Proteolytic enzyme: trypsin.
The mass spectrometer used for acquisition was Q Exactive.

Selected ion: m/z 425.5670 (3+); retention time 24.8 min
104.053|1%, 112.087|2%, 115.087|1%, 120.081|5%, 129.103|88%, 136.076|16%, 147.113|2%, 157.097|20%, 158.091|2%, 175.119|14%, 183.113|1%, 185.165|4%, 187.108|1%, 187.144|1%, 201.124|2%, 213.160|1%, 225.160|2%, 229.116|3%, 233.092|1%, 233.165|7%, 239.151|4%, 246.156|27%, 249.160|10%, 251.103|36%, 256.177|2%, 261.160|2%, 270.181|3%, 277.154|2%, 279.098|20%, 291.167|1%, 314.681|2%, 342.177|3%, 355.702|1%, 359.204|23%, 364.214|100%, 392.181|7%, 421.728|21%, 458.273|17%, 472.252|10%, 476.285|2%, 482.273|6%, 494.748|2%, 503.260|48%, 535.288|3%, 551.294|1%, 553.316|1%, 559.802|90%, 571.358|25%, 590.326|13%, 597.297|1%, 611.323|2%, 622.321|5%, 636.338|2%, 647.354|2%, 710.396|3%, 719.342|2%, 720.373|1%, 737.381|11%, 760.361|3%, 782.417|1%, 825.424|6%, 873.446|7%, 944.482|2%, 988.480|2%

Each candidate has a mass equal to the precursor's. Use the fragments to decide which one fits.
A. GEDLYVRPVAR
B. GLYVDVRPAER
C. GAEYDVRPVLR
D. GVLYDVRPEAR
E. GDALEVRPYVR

(D)
b and y ions with a match: 2 for A, 6 for B, 1 for C, 10 for D and 1 for E.

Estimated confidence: 0.99
Labelled peaks:
175.12: y1
246.16: y2
472.25: y4
314.68: y5++
364.21: y6++
421.73: y7++
503.26: y8++
559.80: y9++
157.10: b2
270.18: b3
158.09: y1-NH3
611.32: y5-NH3
710.40: y6-NH3
355.70: y6-NH3++
825.42: y7-NH3
988.48: y8-NH3
494.75: y8-NH3++
551.29: y9-NH3++
129.10: a2
185.17: internal-VL-CO
213.16: internal-VL
249.16: internal-LY-CO
251.10: internal-YD-CO
256.18: internal-VR
277.15: internal-LY
279.10: internal-YD
392.18: internal-LYD
482.27: internal-VRPE
112.09: imm. R-NH3
136.08: imm. Y